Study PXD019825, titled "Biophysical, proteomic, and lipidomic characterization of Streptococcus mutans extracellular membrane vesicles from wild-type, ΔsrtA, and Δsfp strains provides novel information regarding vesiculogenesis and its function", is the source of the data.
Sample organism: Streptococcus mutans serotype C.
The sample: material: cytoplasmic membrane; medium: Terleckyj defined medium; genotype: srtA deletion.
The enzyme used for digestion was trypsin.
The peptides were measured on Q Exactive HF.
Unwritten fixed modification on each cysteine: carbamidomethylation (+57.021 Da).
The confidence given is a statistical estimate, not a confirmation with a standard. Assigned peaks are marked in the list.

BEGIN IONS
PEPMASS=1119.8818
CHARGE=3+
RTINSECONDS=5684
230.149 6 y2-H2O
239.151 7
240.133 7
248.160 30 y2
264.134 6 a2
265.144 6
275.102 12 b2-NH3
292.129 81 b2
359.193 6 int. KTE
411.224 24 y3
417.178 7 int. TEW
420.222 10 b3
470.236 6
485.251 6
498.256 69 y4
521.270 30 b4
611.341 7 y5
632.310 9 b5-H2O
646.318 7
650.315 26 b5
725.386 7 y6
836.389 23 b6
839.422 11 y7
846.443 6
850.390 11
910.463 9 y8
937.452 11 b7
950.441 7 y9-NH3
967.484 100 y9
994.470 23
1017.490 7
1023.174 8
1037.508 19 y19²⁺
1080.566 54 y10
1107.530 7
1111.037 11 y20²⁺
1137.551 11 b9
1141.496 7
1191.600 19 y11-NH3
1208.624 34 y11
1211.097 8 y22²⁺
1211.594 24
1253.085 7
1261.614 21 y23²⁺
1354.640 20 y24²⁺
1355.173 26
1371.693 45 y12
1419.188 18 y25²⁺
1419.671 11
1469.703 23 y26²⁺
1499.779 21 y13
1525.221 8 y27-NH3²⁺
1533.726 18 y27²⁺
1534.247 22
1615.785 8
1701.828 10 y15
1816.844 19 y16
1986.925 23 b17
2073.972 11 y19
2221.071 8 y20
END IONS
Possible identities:
- YQKTEWTSIFSGLDSDKYQIGANNISYTK - 0.99
Formula: C151H225N37O50
Calculated monoisotopic mass: 3356.6201 Da
Explained intensity: 81%
Cleavages seen: 22 of 28
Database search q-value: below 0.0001
Neutral mass: 3356.624 Da
Stretches of unproven order: Y1-Q2, S8-I9, S11-L13, S15-D16, T28-K29